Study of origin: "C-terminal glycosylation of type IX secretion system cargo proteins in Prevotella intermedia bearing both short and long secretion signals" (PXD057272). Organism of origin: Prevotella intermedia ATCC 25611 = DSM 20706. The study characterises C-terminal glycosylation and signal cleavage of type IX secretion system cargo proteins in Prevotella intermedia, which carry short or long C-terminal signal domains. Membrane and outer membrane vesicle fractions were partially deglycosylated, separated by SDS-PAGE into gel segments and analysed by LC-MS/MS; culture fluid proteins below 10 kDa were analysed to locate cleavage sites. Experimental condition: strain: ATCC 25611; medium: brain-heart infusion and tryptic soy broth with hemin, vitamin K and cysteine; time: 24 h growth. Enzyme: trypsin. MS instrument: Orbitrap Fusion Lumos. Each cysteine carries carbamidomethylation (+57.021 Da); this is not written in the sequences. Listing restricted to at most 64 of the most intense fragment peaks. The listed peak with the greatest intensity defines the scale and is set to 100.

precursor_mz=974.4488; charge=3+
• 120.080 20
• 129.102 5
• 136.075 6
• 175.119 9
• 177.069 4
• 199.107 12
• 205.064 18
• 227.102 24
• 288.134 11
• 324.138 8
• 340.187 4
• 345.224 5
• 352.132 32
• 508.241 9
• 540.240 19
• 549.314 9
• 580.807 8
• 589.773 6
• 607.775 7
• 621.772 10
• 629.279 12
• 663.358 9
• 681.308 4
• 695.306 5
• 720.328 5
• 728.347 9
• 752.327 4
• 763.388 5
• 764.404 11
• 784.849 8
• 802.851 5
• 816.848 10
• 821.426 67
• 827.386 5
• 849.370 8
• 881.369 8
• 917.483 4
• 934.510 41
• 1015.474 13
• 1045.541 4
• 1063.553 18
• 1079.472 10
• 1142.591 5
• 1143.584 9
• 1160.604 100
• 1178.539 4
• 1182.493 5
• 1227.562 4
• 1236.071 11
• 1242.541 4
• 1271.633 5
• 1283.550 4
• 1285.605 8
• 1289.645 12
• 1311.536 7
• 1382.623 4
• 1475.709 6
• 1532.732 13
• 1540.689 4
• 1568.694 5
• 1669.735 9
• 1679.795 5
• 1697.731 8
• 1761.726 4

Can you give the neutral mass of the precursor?
2920.325 Da, found by subtracting 1.00728 from the m/z and multiplying the difference by 3.

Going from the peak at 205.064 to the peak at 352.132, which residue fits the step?
The peaks are 147.068 apart, matching phenylalanine (F) with residue mass 147.068.

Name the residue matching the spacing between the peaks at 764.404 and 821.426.
A residue mass of 57.021, that of glycine (G), matches the observed gap of 57.022.

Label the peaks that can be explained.
175.119 → y1
345.224 → y3
549.314 → y5
663.358 → y6
764.404 → y7
821.426 → y8
934.510 → y9
1063.553 → y10
1160.604 → y11
580.807 → y11++
1289.645 → y12
1475.709 → y14
1532.732 → y15
1679.795 → y16
1236.071 → y22++
1285.605 → y23++
205.064 → b2
352.132 → b3
827.386 → b7
1079.472 → b9
540.240 → b9++
1242.541 → b10
621.772 → b10++
695.306 → b11++
752.327 → b13++
816.848 → b14++
1761.726 → b15
881.369 → b15++
917.483 → y9-NH3
1045.541 → y10-H2O
1142.591 → y11-H2O
1143.584 → y11-NH3
1271.633 → y12-H2O
1227.562 → y22-NH3++
288.134 → b3-CH4SO
763.388 → b7-CH4SO
1015.474 → b9-CH4SO
1178.539 → b10-CH4SO
1382.623 → b12-CH4SO
1568.694 → b14-CH4SO
1697.731 → b15-CH4SO
177.069 → a2
324.138 → a3
199.107 → int EP-CO
227.102 → int EP
340.187 → int PEI
120.080 → imm. F
136.075 → imm. Y

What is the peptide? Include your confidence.
M[Oxidation]GFVGYRHDYFGGEEPEIGTNGFGLR
Reliability: very high, 99%

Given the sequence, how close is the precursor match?
Theoretical m/z = 974.4486, thus error = +0.2 ppm.

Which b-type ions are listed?
b2, b3, b7, b9, b10, b11, b13, b14 and b15.

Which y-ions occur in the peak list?
y1, y3, y5, y6, y7, y8, y9, y10, y11, y12, y14, y15, y16, y22 and y23.

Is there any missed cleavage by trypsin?
Missed cleavages: 1; C-terminal to R7.